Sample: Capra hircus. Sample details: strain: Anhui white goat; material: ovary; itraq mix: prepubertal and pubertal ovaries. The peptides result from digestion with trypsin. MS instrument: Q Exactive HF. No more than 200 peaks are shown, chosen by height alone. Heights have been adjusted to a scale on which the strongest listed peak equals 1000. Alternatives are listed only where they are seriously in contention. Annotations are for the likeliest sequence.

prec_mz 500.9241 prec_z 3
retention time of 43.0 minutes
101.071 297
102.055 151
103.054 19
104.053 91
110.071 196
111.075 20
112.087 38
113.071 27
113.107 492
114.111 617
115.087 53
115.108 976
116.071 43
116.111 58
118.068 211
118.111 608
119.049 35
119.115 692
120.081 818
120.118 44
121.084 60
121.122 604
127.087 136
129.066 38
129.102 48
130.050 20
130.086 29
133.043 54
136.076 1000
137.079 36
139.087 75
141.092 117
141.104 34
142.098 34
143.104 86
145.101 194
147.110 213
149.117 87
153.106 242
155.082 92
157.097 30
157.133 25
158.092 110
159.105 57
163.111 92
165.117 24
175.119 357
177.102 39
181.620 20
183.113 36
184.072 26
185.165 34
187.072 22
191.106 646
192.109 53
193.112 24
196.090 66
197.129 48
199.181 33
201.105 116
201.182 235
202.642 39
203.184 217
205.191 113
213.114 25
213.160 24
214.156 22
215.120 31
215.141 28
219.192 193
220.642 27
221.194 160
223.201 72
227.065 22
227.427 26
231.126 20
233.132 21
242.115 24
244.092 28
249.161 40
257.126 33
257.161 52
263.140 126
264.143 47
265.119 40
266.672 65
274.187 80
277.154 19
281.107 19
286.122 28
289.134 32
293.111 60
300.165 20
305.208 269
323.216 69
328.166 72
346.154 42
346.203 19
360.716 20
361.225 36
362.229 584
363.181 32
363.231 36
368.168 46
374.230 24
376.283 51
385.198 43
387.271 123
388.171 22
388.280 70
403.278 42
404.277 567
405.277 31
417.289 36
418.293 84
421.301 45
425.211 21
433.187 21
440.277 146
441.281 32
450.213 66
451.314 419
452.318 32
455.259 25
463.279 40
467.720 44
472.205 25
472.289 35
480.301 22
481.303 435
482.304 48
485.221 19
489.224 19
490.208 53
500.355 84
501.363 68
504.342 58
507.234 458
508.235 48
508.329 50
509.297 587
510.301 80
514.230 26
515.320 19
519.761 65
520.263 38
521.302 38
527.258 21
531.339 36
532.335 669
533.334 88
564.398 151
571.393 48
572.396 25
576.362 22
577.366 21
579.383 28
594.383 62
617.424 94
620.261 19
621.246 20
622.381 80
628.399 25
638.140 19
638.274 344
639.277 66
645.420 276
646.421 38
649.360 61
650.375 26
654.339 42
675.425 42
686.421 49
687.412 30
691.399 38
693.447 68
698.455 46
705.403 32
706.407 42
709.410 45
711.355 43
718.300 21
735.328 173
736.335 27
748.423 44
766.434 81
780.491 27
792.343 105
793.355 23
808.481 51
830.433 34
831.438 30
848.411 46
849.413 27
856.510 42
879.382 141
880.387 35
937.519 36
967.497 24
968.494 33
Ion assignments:
- y1, 175.119
- y3, 363.181
- y4, 450.213
- y5, 507.234
- y6, 638.274
- y7, 735.328
- y7^2, 368.168
- y8, 792.343
- y9, 879.382
- b1, 362.229
- b2, 509.297
- b3, 622.381
- b4, 709.410
- b5, 766.434
- y1-17, 158.092
- y2-17, 289.134
- y3-17, 346.154
- y4-17, 433.187
- y5-18, 489.224
- y5-17, 490.208
- y6-18, 620.261
- y6-17, 621.246
- y7-17, 718.300
- y8-17^2, 388.171
- b4-18, 691.399
- b5-18, 748.423
- a2, 481.303
- a3, 594.383
- internal SGP, 242.115
- internal GPM, 286.122
- imm. M, 104.053
- imm. R-17, 112.087
- reporter, 113.107
- reporter, 114.111
- reporter, 115.108
- reporter, 116.111
- reporter, 118.111
- reporter, 119.115
- reporter, 120.118
- reporter, 121.122
- b1 iso1, 363.231
- a2 iso1, 482.304
- y5 iso1, 508.235
- b2 iso1, 510.301
- y6 iso1, 639.277
- y7 iso1, 736.335
- y9 iso1, 880.387
Shortlist:
* [+304.2054]-GFLSGPMGSGMR (very high, 99%)
Modifications: an iTRAQ 8-plex tag on the N-terminus; Theoretical neutral mass: 1499.7532 Da; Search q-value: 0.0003; Residues the ladder does not order: G10-M11